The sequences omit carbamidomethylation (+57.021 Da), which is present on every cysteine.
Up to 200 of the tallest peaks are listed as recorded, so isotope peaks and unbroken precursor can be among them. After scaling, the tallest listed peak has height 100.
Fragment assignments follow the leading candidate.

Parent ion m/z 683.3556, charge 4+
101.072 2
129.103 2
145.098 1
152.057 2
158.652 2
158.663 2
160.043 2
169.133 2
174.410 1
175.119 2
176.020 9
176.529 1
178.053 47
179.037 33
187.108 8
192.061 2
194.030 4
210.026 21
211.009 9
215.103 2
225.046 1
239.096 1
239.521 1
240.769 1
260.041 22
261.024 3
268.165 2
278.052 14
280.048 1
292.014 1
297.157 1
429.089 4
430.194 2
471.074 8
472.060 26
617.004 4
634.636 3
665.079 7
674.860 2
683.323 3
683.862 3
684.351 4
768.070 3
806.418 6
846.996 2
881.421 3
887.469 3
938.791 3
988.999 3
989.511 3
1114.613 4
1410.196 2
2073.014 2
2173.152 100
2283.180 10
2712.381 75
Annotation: 175.119 is y1; 1114.613 is y10; 2173.152 is y20; 430.194 is b4; 297.157 is b3-H2O; 101.072 is a1; 268.165 is PIG internal
Rank 1: QSVDQPVQTGYKAVDSMIPIGRGQR
ID confidence: tentative
Competing matches: n/a
Measured neutral mass: 2729.393 Da

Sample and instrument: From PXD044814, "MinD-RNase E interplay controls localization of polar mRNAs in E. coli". Sample origin: Escherichia coli. Conditions of this sample: strain: chi1488 (minicell-producing); material: minicells (cell poles); extract: anti-GFP pull-down of MS2-GFP-bound RNA, on-bead tryptic digest. Enzyme used for proteolysis: trypsin. MS used: Q Exactive Plus. These are deconvoluted peaks, so an ion of higher charge, the precursor included, can appear at its 1+ m/z.